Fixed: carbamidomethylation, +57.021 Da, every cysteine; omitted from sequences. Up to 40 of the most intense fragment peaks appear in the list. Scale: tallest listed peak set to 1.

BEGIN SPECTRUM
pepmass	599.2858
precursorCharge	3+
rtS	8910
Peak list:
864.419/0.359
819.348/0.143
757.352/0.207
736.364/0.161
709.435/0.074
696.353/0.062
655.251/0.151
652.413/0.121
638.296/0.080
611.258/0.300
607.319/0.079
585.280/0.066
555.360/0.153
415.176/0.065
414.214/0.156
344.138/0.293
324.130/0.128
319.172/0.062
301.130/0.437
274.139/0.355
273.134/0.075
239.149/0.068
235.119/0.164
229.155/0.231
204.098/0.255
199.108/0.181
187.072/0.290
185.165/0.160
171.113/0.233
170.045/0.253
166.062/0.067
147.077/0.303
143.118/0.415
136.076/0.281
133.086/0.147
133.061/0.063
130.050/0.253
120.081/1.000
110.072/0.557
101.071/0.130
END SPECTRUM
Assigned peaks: 344.138 [y3 +HGM] | 415.176 [y4 +A] | 819.348 [y7 +FQE] | 171.113 [b2 +GL] | 607.319 [b6] | 736.364 [b7 +E] | 864.419 [b8 +Q] | 655.251 [y6-NH3] | 143.118 [a2] | 187.072 [int DA] | 324.130 [int DAH] | 101.071 [imm. Q] | 110.072 [imm. H] | 120.081 [imm. F]
Putative peptide: GLDAHLEQIFQEAHGM, 0.90
Formula: C78H118N22O25S
Bond coverage: 7 of 15
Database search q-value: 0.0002
Protein's organism: Homo sapiens

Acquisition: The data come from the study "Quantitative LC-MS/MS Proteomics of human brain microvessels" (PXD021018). In terms of species, the sample is from Homo sapiens. Enzyme: trypsin. The measurements used Q Exactive HF as the mass spectrometer and HCD for fragmentation.